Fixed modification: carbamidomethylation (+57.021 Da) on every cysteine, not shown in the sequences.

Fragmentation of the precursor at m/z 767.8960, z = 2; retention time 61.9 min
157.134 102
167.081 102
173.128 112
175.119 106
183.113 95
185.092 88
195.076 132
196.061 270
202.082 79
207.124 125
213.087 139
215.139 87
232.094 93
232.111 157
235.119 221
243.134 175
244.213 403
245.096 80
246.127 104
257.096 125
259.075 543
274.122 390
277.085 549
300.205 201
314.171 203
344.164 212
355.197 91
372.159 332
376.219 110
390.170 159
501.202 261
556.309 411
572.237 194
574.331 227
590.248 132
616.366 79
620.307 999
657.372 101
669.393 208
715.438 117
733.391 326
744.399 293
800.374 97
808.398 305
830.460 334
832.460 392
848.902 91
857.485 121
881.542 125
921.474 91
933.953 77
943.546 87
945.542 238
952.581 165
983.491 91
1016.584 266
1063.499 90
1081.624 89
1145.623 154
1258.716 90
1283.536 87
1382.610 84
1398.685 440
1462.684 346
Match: EM[Oxidation]IEAIVLPM[Oxidation]TQK (99%)
PTMs: oxidation on M2 and oxidation on M10; Chemical formula: C66H115N15O22S2; Monoisotopic mass: 1533.7783 Da; Bond coverage: 8 of 12; Precursor neutral mass: 1533.777 Da; Stretches of unproven order: E1-M2, P9-M10, T11-K13
Fragment annotation: 213.087 is b2-CH4SO, 259.075 is b2-H2O, 277.085 is b2, 314.171 is internal-IEA, 372.159 is b3-H2O, 376.219 is y3, 390.170 is b3, 501.202 is b4-H2O, 556.309 is y5-CH4SO, 572.237 is b5-H2O, 590.248 is b5, 620.307 is y5, 669.393 is y6-CH4SO, 733.391 is y6, 832.460 is y7, 881.542 is y8-CH4SO, 945.542 is y8, 952.581 is y9-CH4SO, 1016.584 is y9, 1081.624 is y10-CH4SO, 1145.623 is y10, 1258.716 is y11
Probable co-eluting peptide: ICVFSPHPDDDVISM[Oxidation]GGTIAR [z=3] - 175.119 is y1, 274.122 is b2, 574.331 is y6, 808.398 is y8, 1283.536 is b11, 1382.610 is b12, 1462.684 is y14

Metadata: The origin of the sample is Entamoeba histolytica HM-1:IMSS. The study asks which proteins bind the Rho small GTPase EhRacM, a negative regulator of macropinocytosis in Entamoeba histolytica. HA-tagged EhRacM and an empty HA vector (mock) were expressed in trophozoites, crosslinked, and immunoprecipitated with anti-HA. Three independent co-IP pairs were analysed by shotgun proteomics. Sample conditions: strain: HM-1:IMSS; material: trophozoites; genotype: HA-EhRacM overexpression; treatment: DSP crosslinking; medium: BIS medium; extract: anti-HA co-immunoprecipitation eluate. The proteins underwent trypsin digestion. What were the spectra measured on? Orbitrap Fusion Lumos.